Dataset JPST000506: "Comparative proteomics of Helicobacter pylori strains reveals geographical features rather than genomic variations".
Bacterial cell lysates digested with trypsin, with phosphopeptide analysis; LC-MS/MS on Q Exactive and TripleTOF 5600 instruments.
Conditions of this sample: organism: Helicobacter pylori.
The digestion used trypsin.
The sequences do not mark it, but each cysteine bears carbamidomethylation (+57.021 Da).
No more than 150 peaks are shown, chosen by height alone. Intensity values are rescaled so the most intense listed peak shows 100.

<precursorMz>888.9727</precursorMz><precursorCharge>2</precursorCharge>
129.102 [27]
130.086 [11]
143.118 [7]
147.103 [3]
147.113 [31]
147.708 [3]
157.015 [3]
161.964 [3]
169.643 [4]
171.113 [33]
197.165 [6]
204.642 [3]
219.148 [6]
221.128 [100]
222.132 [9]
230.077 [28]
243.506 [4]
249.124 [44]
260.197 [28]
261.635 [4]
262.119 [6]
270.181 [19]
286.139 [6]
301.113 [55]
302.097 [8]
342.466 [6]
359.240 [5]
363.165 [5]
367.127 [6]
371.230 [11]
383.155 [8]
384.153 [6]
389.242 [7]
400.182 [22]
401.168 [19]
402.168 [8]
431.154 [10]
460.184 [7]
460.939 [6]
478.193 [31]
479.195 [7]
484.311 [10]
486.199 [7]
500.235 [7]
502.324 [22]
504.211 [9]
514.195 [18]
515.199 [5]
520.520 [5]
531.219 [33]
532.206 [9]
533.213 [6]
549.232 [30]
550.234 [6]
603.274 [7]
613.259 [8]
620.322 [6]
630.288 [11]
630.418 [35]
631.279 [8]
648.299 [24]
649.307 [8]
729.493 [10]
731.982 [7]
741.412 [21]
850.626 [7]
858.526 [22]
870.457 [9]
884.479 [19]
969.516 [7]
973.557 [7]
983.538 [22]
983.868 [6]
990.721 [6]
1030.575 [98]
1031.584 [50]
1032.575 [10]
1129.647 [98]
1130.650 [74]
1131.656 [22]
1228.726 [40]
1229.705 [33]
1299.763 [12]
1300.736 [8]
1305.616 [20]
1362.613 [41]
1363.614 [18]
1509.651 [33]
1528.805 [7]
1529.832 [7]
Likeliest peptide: TFNDAVVGDEVKIELK [50%]; TFNDAVVGDEVKIEIK [50%]
Mass alone cannot separate the I and L versions.
Observed mass: 1775.931 Da
Marked peaks for the leading candidate:
129.10 → y1-H2O
130.09 → y1-NH3
143.12 → AV-CO internal
147.11 → y1
171.11 → AV internal
221.13 → a2
222.13 → a2 M+1
230.08 → ND internal
249.12 → b2
260.20 → y2
262.12 → FN internal
270.18 → AVV internal
286.14 → DAV internal
301.11 → NDA internal
302.10 → GDE internal
363.17 → b3
371.23 → y3-H2O
389.24 → y3
400.18 → NDAV internal
401.17 → VGDE internal
402.17 → VGDE internal M+1
460.18 → b4-H2O
478.19 → b4
479.20 → b4 M+1
484.31 → y4-H2O
502.32 → y4
531.22 → b5-H2O
532.21 → b5-NH3
533.21 → b5-NH3 M+1
549.23 → b5
550.23 → b5 M+1
630.29 → b6-H2O
630.42 → y5
631.28 → b6-NH3
648.30 → b6
649.31 → b6 M+1
729.49 → y6
858.53 → y7
973.56 → y8
1030.58 → y9
1031.58 → y9 M+1
1129.65 → y10
1130.65 → y10 M+1
1131.66 → y10 M+2
1228.73 → y11
1299.76 → y12